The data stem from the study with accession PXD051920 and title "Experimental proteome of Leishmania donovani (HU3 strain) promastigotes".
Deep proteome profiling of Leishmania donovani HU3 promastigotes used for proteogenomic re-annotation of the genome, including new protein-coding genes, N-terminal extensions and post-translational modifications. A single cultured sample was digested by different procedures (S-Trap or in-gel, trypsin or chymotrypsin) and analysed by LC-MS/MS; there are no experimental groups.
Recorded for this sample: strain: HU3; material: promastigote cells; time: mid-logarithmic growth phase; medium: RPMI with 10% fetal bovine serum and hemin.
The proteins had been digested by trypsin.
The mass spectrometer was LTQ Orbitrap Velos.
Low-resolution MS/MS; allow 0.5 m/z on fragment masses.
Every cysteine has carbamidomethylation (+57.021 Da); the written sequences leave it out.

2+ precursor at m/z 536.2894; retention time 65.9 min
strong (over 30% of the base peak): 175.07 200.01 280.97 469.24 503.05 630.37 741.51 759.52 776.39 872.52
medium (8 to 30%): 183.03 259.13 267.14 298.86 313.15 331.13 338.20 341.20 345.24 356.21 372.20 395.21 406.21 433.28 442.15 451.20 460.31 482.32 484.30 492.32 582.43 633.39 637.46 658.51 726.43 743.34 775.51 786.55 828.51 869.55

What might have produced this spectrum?
AQLEGIDTPK (very strong, 99%)

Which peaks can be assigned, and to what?
872.52 is y8 | 759.52 is y7 | 630.37 is y6 | 200.01 is b2 | 345.24 is y3 | 313.15 is b3 | 828.51 is b8 | 183.03 is b2-NH3 | 442.15 is b4 | 460.31 is y4 | 482.32 is b5-NH3

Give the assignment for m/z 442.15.
For m/z 442.15, the assignment is b4: the first 4 residues (AQLE), charge 1+.